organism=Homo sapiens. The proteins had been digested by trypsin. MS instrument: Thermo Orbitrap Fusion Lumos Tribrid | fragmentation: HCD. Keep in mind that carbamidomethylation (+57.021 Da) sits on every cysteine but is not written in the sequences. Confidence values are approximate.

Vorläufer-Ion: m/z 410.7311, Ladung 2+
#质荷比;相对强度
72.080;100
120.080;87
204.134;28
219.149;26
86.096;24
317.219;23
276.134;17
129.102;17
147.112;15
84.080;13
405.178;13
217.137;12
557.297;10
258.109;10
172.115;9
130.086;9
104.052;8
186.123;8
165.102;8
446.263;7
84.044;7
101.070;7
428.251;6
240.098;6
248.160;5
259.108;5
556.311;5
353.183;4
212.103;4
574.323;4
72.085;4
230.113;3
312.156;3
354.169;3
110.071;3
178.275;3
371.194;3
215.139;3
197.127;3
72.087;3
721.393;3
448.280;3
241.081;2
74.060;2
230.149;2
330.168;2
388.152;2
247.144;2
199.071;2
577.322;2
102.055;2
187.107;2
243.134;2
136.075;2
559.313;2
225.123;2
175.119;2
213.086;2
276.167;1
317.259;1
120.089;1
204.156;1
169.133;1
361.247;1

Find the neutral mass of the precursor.
From (m/z − 1.00728) × 2 we get 819.448 Da.

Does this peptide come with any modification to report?
No.

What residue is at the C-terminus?
K (lysine).

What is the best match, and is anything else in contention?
{"VFQELGK": "firm"}

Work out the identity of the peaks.
y1+ +K = 147.112, y2+ +G = 204.134, y3+ +L = 317.219, y4+ +E = 446.263, y5+ +Q = 574.323, y6+ +F = 721.393, b2+ +VF = 247.144, y1-H2O+ = 129.102, y1-NH3+ = 130.086, y2-H2O+ = 186.123, y2-NH3+ = 187.107, y4-H2O+ = 428.251, y5-H2O+ = 556.311, y5-NH3+ = 557.297, a2+ = 219.149, internal-EL-CO = 215.139, internal-EL-H2O = 225.123, internal-QE-CO = 230.113, internal-QE-H2O = 240.098, internal-EL = 243.134, internal-QE = 258.109, internal-FQ = 276.134, internal-QEL-H2O = 353.183, internal-QEL = 371.194, internal-FQE = 405.178, immonium V = 72.080, immonium E-H2O = 84.044, immonium K-NH3 = 84.080, immonium L/I = 86.096, immonium Q = 101.070, immonium E = 102.055, immonium F = 120.080

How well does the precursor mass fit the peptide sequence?
Theoretical m/z = 410.7318, thus error = -1.7 ppm.

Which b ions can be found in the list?
b2.

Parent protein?
Secretogranin-2 (SCG2, P13521), residues 201 to 207.

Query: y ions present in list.
y1, y2, y3, y4, y5 and y6.